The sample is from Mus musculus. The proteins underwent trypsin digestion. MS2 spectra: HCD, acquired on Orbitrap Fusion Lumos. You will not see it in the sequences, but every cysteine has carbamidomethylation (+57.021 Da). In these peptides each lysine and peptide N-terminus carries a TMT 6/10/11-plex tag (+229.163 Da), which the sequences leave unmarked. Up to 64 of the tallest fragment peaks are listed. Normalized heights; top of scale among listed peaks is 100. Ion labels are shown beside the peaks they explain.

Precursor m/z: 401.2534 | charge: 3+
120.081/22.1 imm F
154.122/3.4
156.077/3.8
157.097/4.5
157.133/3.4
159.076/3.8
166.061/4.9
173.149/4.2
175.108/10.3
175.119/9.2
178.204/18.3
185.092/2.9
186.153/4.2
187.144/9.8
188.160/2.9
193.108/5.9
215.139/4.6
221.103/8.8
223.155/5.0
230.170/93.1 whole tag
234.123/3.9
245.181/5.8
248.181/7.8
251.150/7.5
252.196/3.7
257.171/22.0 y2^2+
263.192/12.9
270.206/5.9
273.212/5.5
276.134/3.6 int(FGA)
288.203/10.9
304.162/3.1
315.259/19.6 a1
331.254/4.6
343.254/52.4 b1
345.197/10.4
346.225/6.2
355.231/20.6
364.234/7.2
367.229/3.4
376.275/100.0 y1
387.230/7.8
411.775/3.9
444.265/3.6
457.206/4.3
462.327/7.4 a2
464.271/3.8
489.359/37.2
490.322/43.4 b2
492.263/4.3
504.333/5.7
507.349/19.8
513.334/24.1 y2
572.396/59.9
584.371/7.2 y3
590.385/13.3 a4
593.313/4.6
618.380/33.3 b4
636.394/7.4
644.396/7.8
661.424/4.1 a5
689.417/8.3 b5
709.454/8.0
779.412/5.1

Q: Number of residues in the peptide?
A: The peptide has 7 residues.

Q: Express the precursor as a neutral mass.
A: 1200.738 Da, from (m/z − 1.00728) × 3.

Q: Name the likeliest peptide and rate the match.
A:
#1 LFGAAHK, probability 95%

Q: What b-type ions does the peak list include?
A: b1, b2, b4 and b5.